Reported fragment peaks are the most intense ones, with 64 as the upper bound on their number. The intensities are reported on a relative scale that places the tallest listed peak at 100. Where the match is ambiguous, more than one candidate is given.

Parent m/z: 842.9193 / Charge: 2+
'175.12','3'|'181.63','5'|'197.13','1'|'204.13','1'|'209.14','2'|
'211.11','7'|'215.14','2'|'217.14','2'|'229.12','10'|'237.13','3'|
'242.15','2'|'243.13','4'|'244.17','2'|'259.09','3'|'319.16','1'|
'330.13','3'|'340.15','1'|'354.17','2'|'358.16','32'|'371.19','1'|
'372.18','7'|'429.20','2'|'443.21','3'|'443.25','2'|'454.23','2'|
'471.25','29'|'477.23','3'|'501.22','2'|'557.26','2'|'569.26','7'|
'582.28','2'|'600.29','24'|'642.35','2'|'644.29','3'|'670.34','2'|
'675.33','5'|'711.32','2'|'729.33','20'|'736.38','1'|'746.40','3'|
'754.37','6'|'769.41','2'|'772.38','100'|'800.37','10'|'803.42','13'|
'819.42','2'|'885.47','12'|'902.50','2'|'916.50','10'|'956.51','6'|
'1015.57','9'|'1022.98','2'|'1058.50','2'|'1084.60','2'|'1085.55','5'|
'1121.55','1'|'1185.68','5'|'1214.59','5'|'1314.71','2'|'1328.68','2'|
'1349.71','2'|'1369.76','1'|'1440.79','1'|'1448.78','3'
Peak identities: 204.13 = y2, 211.11 = b2-H2O, 215.14 = EL-CO internal, 229.12 = b2, 243.13 = EL internal, 259.09 = EE internal, 319.16 = y3, 330.13 = EEA internal, 340.15 = b3-H2O, 354.17 = ELE-H2O internal, 358.16 = b3, 372.18 = ELE internal, 443.21 = LEEA internal, 443.25 = a4, 454.23 = PPTSA internal, 471.25 = b4, 477.23 = y5, 501.22 = ELEE internal, 569.26 = PPTSAD internal, 582.28 = b5-H2O, 600.29 = b5, 675.33 = y7, 711.32 = b6-H2O, 729.33 = b6, 754.37 = y8-H2O, 772.38 = y8, 800.37 = b7, 885.47 = y9, 956.51 = y10, 1085.55 = y11, 1214.59 = y12
ID: (ac)-SVELEEALPPTSADGK
Confidence: 99%
Alternative assignments: none
PTMs: acetylation on the N-terminus; Formula: C72H117N17O29; Calculated monoisotopic mass: 1683.8203 Da; Error: +2.2 ppm; Observed mass: 1683.824 Da; Residues the ladder does not order: S1-V2, P10-T11, S12-A13, G15-K16

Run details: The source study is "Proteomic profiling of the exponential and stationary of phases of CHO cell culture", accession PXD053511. The sample was taken from Cricetulus griseus. Protein digestion was performed with trypsin. For these measurements the instrument was Orbitrap Eclipse and fragmentation was done by HCD.